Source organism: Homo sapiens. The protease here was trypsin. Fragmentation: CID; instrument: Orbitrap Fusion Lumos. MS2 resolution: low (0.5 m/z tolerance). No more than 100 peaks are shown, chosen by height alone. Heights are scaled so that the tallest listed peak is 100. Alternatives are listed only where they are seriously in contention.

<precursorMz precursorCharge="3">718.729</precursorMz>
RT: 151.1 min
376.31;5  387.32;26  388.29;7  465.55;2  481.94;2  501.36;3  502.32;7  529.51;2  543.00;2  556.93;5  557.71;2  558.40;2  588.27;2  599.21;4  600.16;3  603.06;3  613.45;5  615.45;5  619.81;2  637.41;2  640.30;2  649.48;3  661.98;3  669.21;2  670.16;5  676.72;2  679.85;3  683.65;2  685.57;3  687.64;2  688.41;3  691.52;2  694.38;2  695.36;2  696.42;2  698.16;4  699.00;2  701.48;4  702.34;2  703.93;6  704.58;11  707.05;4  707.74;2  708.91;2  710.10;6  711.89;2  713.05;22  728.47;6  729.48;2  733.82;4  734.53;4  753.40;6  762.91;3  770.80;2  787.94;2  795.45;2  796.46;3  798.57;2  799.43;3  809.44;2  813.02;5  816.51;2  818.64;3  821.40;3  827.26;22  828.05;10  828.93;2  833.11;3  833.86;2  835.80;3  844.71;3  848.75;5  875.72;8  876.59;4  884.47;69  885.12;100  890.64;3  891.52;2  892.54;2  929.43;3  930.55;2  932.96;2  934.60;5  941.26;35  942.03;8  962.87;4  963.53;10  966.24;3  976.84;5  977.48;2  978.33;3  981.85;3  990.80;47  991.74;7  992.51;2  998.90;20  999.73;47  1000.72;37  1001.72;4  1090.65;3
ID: not identified